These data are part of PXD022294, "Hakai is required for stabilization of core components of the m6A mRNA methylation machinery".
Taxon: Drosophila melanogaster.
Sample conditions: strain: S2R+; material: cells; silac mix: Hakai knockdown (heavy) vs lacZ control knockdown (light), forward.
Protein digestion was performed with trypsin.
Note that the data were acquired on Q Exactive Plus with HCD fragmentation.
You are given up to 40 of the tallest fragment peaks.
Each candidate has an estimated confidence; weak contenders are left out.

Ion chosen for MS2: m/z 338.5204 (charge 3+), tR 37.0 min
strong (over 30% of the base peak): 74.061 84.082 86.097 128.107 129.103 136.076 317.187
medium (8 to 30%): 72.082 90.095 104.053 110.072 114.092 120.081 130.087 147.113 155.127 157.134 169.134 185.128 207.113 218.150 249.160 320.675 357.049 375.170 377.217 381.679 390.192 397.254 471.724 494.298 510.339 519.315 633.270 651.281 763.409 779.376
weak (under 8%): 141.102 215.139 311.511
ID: M[Oxidation]IINHIEK
Certainty: high
Formula: C44H76N12O13S
Theoretical neutral mass: 1012.5376 Da
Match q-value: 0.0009
Protein's organism: Drosophila melanogaster
Residues the ladder does not order: M1-I2, N4-E7
Peak labels:
74.061: y1++
84.082: immonium K-NH3
86.097: immonium L/I
104.053: immonium M
110.072: immonium H
129.103: y1-H2O
130.087: y1-NH3
147.113: y1
317.187: p-CH4SO+++
320.675: y5++
377.217: y6++